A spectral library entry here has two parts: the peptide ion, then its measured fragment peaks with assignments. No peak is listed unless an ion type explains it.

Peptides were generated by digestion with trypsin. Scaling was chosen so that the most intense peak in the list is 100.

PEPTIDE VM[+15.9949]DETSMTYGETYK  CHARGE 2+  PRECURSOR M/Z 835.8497
129.102 = 18 y1-H2O
136.076 = 9 immonium Y
147.112 = 19 y1
183.113 = 17 b2-CH4SO
247.111 = 39 b2
263.069 = 36 int(M[+15.9949]D)
298.140 = 12 b3-CH4SO
310.175 = 17 y2
328.115 = 9 int(DET-H2O)
346.126 = 8 int(DET)
362.137 = 42 b3
392.111 = 23 int(M[+15.9949]DE)
411.223 = 33 y3
427.185 = 9 b4-CH4SO
491.182 = 11 b4
597.287 = 51 y5
760.350 = 38 y6
803.849 = 15 p-CH4SO++
861.397 = 53 y7
992.436 = 34 y8
1079.470 = 66 y9
1180.518 = 73 y10
1291.555 = 10 y11-H2O
1309.558 = 26 y11
1406.587 = 9 y12-H2O
1424.584 = 100 y12
ID confidence: almost certain, 99%

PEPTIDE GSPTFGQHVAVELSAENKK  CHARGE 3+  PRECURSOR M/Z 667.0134
110.072 = 33 immonium H
117.066 = 23 a2
120.081 = 49 immonium F
129.102 = 74 y1-H2O
130.086 = 22 y1-NH3
145.061 = 25 b2
147.113 = 39 y1
159.076 = 31 int(SA)
171.113 = 58 int(VA)
199.108 = 43 int(PT)
389.250 = 31 y3
589.330 = 32 y5
618.994 = 90 y17+++
662.864 = 35 y12++
676.362 = 91 y6
755.407 = 45 y14++
789.445 = 60 y7
828.937 = 100 y15++
879.462 = 86 y16++
918.488 = 70 y8
927.987 = 52 y17++
1017.557 = 55 y9
1088.593 = 100 y10
1187.661 = 23 y11
ID confidence: almost certain, 99%

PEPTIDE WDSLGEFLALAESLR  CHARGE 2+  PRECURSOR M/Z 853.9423
120.081 = 4 immonium F
159.091 = 41 immonium W
173.128 = 8 int(SL-CO)
175.118 = 10 y1
187.071 = 4 int(GE)
201.123 = 6 int(SL)
302.112 = 30 b2
334.138 = 4 int(GEF)
371.133 = 18 b3-H2O
375.233 = 15 y3
389.144 = 30 b3
484.219 = 3 b4-H2O
504.275 = 12 y4
575.312 = 32 y5
688.396 = 34 y6
759.432 = 64 y7
872.516 = 49 y8
1019.584 = 60 y9
1148.627 = 26 y10
1187.636 = 3 y11-H2O
1205.648 = 100 y11
1318.732 = 17 y12
1405.762 = 28 y13
1520.789 = 15 y14
ID confidence: almost certain, 99%

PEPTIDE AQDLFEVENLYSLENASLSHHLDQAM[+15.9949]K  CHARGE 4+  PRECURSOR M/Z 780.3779
120.081 = 60 immonium F
129.102 = 36 y1-H2O
136.076 = 100 immonium Y
147.113 = 24 y1
173.128 = 16 int(SL-CO)
183.076 = 30 b2-NH3
183.113 = 20 int(SL-H2O)
200.103 = 50 b2
200.139 = 20 int(NL-CO)
201.123 = 42 int(SL)
228.134 = 27 int(NL)
229.118 = 34 int(DL)
244.092 = 34 int(QD)
277.118 = 36 y2-NH3
294.147 = 16 y2
315.129 = 72 b3
357.175 = 20 int(QDL)
376.188 = 26 int(DLF)
493.243 = 19 y4
505.227 = 20 int(DLFE)
704.321 = 16 b6
734.352 = 32 y13++
798.873 = 38 y14++
855.414 = 24 y15++
858.412 = 17 y7
866.933 = 30 y16-CH4SO++
898.931 = 63 y16++
948.465 = 24 y17-CH4SO++
980.463 = 50 y17++
1082.501 = 17 y9
1159.559 = 16 b10
ID confidence: almost certain, 99%

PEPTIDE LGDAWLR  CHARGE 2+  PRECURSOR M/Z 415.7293
143.118 = 10 a2
158.092 = 4 y1-NH3
159.091 = 9 immonium W
171.112 = 13 b2
175.119 = 27 y1
258.123 = 3 int(AW)
271.176 = 8 y2-NH3
286.138 = 10 b3
288.202 = 23 y2
430.171 = 3 int(GDAW)
457.256 = 4 y3-NH3
474.281 = 17 y3
545.318 = 53 y4
660.344 = 36 y5
699.354 = 4 y6-H2O
717.365 = 100 y6
ID confidence: almost certain, 99%